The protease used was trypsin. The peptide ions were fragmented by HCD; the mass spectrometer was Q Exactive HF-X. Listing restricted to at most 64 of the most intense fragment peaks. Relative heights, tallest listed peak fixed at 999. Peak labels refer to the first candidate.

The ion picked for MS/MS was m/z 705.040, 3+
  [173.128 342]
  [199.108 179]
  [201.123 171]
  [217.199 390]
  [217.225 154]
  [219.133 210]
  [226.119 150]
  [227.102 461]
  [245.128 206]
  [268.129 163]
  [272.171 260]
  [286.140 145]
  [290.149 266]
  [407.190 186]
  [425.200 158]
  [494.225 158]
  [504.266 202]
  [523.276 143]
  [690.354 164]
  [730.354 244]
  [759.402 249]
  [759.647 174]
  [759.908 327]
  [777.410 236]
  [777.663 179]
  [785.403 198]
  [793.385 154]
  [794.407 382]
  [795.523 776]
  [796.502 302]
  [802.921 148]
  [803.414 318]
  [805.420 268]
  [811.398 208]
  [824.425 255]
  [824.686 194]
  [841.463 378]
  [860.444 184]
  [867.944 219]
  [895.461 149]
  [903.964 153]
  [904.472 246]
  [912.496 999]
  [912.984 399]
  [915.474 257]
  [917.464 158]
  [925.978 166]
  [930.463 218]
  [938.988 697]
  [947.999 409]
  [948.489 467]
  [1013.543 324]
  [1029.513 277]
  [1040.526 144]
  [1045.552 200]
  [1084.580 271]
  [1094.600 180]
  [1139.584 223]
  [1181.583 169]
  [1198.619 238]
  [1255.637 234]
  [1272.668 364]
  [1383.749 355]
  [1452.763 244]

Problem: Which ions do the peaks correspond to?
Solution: y2 +IS (219.13), y5 +PTS (504.27), y7 +PE (730.35), y9 +GK (915.47), y10 +N (1029.51), b3 +AAF (290.15), b8 (841.46), b9 +A (912.50), b10 +T (1013.54), b11 +A (1084.58), b12 +N (1198.62), b13 +G (1255.64), b14 +K (1383.75), b16^2 +PE (805.42), b18^2 +PT (904.47), b19^2 +S (948.00), y2-H2O (201.12), y18-NH3^2 (903.96), b8-NH3 (824.43), b12-NH3 (1181.58), b18-H2O^2 (895.46), b19-H2O^2 (938.99), internal PT (199.11), internal PQ (226.12), internal PE (227.10), internal FP (245.13), internal PTS-H2O (268.13), internal PTS (286.14), internal PEPT (425.20)

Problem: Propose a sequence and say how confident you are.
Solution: AAFPQRGLATANGKPEPTSIS (confidence 99%)

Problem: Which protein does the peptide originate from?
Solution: KAT8 regulatory NSL complex subunit 2 (Kansl2, Q8BQR4), residues 466 to 486.

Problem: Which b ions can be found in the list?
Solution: b3, b8, b9, b10, b11, b12, b13, b14, b16, b18 and b19.